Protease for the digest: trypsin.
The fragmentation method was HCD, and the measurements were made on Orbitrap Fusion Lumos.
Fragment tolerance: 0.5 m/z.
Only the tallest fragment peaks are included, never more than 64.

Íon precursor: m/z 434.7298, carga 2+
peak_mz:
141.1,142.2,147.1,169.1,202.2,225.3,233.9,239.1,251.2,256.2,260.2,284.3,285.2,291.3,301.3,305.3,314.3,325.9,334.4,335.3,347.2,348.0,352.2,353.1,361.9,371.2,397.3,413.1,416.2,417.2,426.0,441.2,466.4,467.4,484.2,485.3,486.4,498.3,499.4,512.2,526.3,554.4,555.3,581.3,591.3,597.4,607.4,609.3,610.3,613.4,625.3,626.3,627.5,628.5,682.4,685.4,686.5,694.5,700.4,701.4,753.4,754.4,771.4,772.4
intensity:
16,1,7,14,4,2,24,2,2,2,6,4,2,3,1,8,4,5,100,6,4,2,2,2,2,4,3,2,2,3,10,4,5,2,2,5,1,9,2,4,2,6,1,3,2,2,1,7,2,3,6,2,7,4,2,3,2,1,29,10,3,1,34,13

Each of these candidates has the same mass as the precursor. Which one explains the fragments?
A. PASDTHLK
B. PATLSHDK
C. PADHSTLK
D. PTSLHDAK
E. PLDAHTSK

Pick A, PASDTHLK. Compare the matched b and y ions: 13 for A, 7 for B, 9 for C, 5 for D and 7 for E.

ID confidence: confident
Peak annotations:
* 147.1 = y(1)
* 260.2 = y(2)
* 397.3 = y(3)
* 498.3 = y(4)
* 613.4 = y(5)
* 700.4 = y(6)
* 771.4 = y(7)
* 169.1 = b(2)
* 256.2 = b(3)
* 371.2 = b(4)
* 609.3 = b(6)
* 753.4 = y(7)-H2O
* 591.3 = b(6)-H2O
* 141.1 = a(2)
* 581.3 = a(6)
* 426.0 = precursor-H2O²⁺
* 499.4 = y(4) 13C
* 610.3 = b(6) 13C
* 701.4 = y(6) 13C
* 772.4 = y(7) 13C